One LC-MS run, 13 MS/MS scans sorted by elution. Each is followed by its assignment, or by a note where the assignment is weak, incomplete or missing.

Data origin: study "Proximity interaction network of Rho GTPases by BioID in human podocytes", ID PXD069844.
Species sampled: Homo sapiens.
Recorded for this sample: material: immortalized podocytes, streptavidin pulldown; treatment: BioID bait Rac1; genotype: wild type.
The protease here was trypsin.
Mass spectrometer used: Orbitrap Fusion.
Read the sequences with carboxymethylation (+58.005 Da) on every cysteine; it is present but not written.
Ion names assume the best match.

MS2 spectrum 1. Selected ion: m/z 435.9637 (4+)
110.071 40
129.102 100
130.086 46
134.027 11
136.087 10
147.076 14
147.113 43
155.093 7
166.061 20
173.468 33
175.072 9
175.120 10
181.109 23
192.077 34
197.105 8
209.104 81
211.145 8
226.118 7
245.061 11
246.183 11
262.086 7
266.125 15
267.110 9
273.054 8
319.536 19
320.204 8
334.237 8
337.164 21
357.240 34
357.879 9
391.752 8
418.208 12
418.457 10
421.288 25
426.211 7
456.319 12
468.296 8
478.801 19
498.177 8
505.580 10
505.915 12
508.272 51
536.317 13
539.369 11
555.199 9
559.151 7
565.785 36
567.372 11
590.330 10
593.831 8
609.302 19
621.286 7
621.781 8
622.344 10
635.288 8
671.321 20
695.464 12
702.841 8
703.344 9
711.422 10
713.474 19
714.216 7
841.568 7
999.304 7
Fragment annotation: 147.113: y1, 246.183: y2, 456.319: y4, 713.474: y6, 357.240: y6++, 841.568: y7, 421.288: y7++, 478.801: y8++, 319.536: y8+++, 536.317: y9++, 357.879: y9+++, 593.831: y10++, 622.344: y11++, 702.841: y12++, 418.208: y14++++, 209.104: b2, 337.164: b3, 498.177: b4, 555.199: b5, 129.102: y1-H2O, 130.086: y1-NH3, 695.464: y6-H2O, 181.109: a2, 211.145: PL internal, 266.125: HQ internal, 468.296: TRPL internal, 110.071: immonium H, 418.457: y14++++ iso1, 703.344: y12++ iso1
Sequence: AHQCGDDDKTRPLVK
Certainty: 0.99
Competing matches: -
Elemental formula: C71H117N23O26S | Share of listed intensity explained: 58%

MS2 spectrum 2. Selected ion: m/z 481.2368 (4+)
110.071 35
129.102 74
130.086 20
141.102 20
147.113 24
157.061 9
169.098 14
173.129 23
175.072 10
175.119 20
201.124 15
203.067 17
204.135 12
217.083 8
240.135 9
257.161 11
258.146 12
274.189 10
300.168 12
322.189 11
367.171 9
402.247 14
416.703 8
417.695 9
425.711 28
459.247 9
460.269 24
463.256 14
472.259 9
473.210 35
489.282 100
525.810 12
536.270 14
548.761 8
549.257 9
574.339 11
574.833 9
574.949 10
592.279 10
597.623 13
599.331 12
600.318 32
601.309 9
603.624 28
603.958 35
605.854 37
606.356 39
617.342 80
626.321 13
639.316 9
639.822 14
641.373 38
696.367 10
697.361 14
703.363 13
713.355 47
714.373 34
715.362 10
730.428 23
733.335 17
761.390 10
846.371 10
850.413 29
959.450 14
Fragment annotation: 147.113: y1, 463.256: y4, 626.321: y5, 713.355: y6, 850.413: y7, 425.711: y7++, 639.316: y11++, 703.363: y12++, 536.270: y14+++, 603.624: y16+++, 201.124: b2, 959.450: b9, 129.102: y1-H2O, 130.086: y1-NH3, 257.161: y2-H2O, 258.146: y2-NH3, 416.703: y7-H2O++, 173.129: a2, 322.189: ALH internal, 110.071: immonium H, 603.958: y16+++ iso1, 639.822: y11++ iso1
Sequence: LSDSNKENALHSYSTQK
Certainty: 0.99
Competing matches: -
Elemental formula: C80H128N24O31 | Share of listed intensity explained: 38%
Likely co-fragmented peptide: LKQQSELQSQVR, charge 3, m/z 481.94; its peaks: 175.119: y1, 274.189: y2, 402.247: y3, 489.282: y4, 617.342: y5, 730.428: y6

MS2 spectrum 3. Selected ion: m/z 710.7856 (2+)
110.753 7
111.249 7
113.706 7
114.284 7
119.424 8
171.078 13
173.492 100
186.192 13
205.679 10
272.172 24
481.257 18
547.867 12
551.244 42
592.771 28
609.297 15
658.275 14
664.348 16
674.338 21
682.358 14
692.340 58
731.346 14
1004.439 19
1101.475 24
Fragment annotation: 272.172: y2, 731.346: y7, 1004.439: y10, 1101.475: y11, 551.244: y11++, 592.771: y12-H2O++
Sequence: GCTPSGEGADSEPR
Certainty: 0.90
Competing matches: -
Elemental formula: C54H85N17O26S | Share of listed intensity explained: 31%

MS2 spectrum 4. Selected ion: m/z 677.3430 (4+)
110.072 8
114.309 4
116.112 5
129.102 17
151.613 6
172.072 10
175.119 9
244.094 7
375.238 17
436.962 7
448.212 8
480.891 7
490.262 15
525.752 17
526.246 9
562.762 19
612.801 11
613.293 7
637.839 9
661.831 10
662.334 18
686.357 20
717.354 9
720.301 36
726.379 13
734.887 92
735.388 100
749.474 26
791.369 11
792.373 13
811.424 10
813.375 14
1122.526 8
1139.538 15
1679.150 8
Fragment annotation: 749.474: y7, 375.238: y7++, 637.839: y12++, 686.357: y13++, 734.887: y14++, 490.262: y14+++, 172.072: b2, 813.375: b8, 1139.538: b12, 129.102: y1-H2O, 726.379: y14-NH3++, 811.424: y16-NH3++, 525.752: b11-H2O++, 526.246: b11-NH3++, 1122.526: b12-NH3, 244.094: NE internal, 110.072: immonium H, 735.388: y14++ iso1
Sequence: GNEEKPASPSAAVPPGTDHDPHGLVVK
Certainty: 0.90
Competing matches: -
Elemental formula: C117H184N34O40 | Share of listed intensity explained: 68%

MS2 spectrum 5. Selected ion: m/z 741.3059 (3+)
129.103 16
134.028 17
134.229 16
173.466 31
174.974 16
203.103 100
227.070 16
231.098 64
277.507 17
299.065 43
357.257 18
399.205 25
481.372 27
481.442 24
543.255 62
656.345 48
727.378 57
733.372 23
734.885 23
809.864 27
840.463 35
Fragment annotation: 399.205: y3, 543.255: y5, 656.345: y6, 727.378: y7, 840.463: y8, 809.864: y15++, 231.098: b2, 129.103: y1-H2O, 203.103: a2
Sequence: TEEDETSEDANCLALSGHDK
Certainty: 0.90
Competing matches: -
Elemental formula: C87H136N24O42S | Share of listed intensity explained: 62%

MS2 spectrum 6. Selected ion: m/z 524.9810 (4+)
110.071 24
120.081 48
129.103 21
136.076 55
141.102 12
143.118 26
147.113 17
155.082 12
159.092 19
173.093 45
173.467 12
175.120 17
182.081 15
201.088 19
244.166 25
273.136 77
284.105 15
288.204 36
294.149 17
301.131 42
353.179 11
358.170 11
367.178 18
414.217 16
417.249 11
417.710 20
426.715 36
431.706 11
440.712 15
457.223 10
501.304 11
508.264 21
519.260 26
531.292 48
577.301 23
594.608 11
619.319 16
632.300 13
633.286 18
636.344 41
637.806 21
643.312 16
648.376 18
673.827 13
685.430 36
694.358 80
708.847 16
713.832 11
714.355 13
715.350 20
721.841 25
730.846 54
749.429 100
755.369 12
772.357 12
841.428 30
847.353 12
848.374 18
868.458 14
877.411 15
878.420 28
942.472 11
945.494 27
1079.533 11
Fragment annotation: 147.113: y1, 244.166: y2, 501.304: y5, 648.376: y6, 594.608: y15+++, 201.088: b2, 129.103: y1-H2O, 173.093: a2, 110.071: immonium H, 120.081: immonium F, 136.076: immonium Y
Sequence: AEDSGEYHCVYHFVSAPK
Certainty: 0.90
Competing matches: -
Elemental formula: C93H129N23O31S | Share of listed intensity explained: 19%

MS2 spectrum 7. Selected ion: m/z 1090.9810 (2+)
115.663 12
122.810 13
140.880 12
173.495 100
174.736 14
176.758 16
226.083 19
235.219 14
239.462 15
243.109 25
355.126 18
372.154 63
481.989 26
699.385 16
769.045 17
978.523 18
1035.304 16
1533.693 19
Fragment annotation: 1533.693: y12, 243.109: b2, 372.154: b3, 226.083: b2-NH3, 355.126: b3-NH3
Sequence: NQEYICTQDYQQLYGTR
Certainty: 0.60
Competing matches: -

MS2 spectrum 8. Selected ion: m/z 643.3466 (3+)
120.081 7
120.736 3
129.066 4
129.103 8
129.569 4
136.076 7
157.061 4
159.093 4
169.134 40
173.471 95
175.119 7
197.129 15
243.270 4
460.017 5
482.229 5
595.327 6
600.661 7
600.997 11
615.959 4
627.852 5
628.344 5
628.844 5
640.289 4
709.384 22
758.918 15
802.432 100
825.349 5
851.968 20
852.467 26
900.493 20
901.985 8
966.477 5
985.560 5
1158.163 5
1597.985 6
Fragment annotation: 175.119: y1, 627.852: y10++, 709.384: y11++, 758.918: y12++, 802.432: y13++, 851.968: y14++, 900.493: y15++, 600.661: y15+++, 129.066: b2, 169.134: PV-CO internal, 197.129: PV internal, 136.076: immonium Y, 600.997: y15+++ iso1, 852.467: y14++ iso1
Sequence: GAPVSVYQIVVEEERPR
Certainty: 0.90
Competing matches: -
Elemental formula: C85H138N24O27 | Share of listed intensity explained: 60%

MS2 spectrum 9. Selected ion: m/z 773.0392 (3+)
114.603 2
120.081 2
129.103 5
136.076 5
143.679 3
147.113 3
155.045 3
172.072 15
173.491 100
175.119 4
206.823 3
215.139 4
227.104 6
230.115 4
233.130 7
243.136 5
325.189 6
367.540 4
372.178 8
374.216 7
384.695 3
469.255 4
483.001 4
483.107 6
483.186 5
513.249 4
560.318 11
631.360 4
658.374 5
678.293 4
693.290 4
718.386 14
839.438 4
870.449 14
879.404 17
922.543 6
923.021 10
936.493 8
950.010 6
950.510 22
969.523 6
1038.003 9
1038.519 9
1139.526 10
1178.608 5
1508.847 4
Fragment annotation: 175.119: y1, 374.216: y4, 560.318: y6, 631.360: y7, 718.386: y8, 879.404: y9, 1139.526: y11, 1038.003: y19++, 172.072: b2, 1178.608: b11, 155.045: b2-NH3, 325.189: PVQ internal, 513.249: HFLD internal, 120.081: immonium F, 136.076: immonium Y
Sequence: GNAPVQVHFLDPYCSASVAGAR
Certainty: 0.90
Competing matches: -
Elemental formula: C101H153N29O32S | Share of listed intensity explained: 29%

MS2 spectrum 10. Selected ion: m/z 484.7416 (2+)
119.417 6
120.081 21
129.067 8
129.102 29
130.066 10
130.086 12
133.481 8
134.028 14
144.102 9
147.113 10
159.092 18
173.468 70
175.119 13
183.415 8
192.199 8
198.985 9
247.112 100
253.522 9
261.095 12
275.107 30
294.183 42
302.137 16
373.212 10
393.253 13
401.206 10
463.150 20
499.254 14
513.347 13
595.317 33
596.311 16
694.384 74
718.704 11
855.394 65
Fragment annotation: 147.113: y1, 294.183: y2, 393.253: y3, 595.317: y5, 694.384: y6, 855.394: y7, 275.107: b2, 129.102: y1-H2O, 130.086: y1-NH3, 247.112: a2, 302.137: VSD internal, 401.206: VSDV internal, 463.150: CVSD internal, 120.081: immonium F
Sequence: LCVSDVFK
Certainty: 0.99
Competing matches: -
Elemental formula: C43H69N9O14S | Share of listed intensity explained: 64%

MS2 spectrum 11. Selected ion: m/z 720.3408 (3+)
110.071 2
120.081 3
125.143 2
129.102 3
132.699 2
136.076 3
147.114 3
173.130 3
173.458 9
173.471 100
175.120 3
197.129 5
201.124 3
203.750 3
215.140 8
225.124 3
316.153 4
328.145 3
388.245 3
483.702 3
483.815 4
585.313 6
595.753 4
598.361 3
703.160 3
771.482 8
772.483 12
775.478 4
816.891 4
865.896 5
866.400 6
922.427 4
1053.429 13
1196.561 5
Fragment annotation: 175.120: y1, 1053.429: y9, 595.753: y10++, 865.896: y16++, 922.427: y17++, 201.124: b2, 316.153: b3, 585.313: b6, 173.130: a2, 110.071: immonium H, 120.081: immonium F, 866.400: y16++ iso1
Sequence: ISDLGVAEALHPFAADDTCR
Certainty: 0.90
Competing matches: -
Elemental formula: C92H143N25O33S | Share of listed intensity explained: 23%

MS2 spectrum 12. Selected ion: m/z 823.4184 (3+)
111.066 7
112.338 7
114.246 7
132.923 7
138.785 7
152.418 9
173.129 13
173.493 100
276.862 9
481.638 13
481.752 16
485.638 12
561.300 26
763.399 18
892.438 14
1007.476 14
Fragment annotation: 561.300: y5, 763.399: y7, 892.438: y8, 1007.476: y9, 173.129: a2
Sequence: LSISLPSYESLTGLDETTPTSTR
Certainty: 0.60
Competing matches: -

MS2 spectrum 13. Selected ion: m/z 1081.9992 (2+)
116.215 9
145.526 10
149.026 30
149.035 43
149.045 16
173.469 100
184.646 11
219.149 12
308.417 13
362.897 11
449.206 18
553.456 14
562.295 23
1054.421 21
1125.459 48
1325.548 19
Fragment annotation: 1054.421: y9, 1125.459: y10, 449.206: b4, 562.295: b5, 219.149: a2
Sequence: VFSDIIYTVASCTENEASR
Certainty: 0.90
Competing matches: -
Elemental formula: C92H143N23O35S | Share of listed intensity explained: 31%